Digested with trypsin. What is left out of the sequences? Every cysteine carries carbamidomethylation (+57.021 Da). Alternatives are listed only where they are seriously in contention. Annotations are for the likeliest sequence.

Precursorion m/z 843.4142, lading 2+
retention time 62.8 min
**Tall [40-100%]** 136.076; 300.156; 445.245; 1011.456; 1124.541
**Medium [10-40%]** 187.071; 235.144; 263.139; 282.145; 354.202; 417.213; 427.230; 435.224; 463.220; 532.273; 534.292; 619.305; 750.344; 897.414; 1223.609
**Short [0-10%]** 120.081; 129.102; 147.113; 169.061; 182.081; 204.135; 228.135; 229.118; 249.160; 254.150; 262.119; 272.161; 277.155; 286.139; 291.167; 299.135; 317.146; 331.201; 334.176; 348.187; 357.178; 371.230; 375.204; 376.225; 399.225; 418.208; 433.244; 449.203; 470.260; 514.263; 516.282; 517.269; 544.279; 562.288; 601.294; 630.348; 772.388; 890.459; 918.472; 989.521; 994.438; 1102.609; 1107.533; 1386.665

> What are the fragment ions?
120.081 (F immonium), 129.102 (y1-H2O+), 136.076 (Y immonium), 147.113 (y1+), 169.061 (b2-H2O+), 187.071 (b2+), 204.135 (y2+), 228.135 (internal LN), 235.144 (internal YV-CO), 249.160 (internal LY-CO), 262.119 (internal NF), 263.139 (internal YV), 272.161 (a3+), 277.155 (internal LY), 282.145 (b3-H2O+), 291.167 (y3+), 299.135 (internal PGSG), 300.156 (b3+), 334.176 (internal GLY), 348.187 (y4+), 375.204 (internal LNF), 376.225 (internal LYV), 427.230 (y5-H2O+), 433.244 (internal GLYV), 435.224 (a4+), 445.245 (y5+), 463.220 (b4+), 514.263 (y6-H2O+), 532.273 (y6+), 534.292 (a5+), 544.279 (b5-H2O+), 562.288 (b5+), 601.294 (y7-H2O+), 619.305 (y7+), 750.344 (y8+), 772.388 (b7-NH3+), 897.414 (y9+), 918.472 (b8-H2O+), 994.438 (y10-NH3+), 1011.456 (y10+), 1124.541 (y11+), 1223.609 (y12+), 1386.665 (y13+)

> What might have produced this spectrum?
{"EGLYVLNFMSSPGSGK": "confident"}

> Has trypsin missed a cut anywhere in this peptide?
None.